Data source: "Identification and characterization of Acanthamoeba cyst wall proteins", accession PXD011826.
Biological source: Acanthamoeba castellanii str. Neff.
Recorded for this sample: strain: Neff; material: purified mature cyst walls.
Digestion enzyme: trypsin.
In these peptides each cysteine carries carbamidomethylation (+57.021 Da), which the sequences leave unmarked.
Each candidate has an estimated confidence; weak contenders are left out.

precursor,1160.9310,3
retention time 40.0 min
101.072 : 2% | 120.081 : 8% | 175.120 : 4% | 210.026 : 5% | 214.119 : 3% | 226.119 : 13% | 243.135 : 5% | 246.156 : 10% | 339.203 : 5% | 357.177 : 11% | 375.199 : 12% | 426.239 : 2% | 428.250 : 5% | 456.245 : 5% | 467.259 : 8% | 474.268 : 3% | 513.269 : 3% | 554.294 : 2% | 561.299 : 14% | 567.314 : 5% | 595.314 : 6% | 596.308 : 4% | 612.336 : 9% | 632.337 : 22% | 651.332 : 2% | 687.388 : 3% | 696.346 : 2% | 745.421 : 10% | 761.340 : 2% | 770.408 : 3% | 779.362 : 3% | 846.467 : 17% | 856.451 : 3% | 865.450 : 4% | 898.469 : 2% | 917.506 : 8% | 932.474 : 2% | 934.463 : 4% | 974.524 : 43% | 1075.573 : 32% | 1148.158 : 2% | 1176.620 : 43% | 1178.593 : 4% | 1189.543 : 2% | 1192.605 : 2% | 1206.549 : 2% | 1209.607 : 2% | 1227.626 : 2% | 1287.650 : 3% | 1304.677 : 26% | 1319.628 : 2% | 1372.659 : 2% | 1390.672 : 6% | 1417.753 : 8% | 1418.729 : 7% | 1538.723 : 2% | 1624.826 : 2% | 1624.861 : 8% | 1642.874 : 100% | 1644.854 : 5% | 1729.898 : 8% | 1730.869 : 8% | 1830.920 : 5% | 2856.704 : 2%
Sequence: LENVGVSAYDGTLAFLTSPQLQTTGATIASVEAR - 0.99
PTMs: none | Molecular formula: C152H246N40O53 | Error: -2.1 ppm | Explained intensity: 86% | Bonds covered: 25 of 33 | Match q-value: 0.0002 | Taxon: Acanthamoeba castellanii | Neutral mass: 3479.771 Da
Annotation: 101.072 (imm(Q)), 120.081 (imm(F)), 175.120 (y1), 214.119 (int. NV), 226.119 (int. PQ), 243.135 (b2), 246.156 (y2), 339.203 (int. PQL), 357.177 (b3), 375.199 (y3), 428.250 (a4), 456.245 (b4), 467.259 (int. PQLQ), 474.268 (y4), 513.269 (b5), 561.299 (y5), 595.314 (b6-NH3), 612.336 (b6), 632.337 (y6), 745.421 (y7), 770.408 (b8), 846.467 (y8), 856.451 (y17-H2O^2+), 865.450 (y17^2+), 917.506 (y9), 974.524 (y10), 1075.573 (y11), 1176.620 (y12), 1189.543 (b12-NH3), 1206.549 (b12), 1287.650 (y13-NH3), 1304.677 (y13), 1319.628 (b13), 1372.659 (b14-H2O), 1390.672 (b14), 1417.753 (y14), 1624.861 (y16-H2O), 1642.874 (y16), 1729.898 (y17)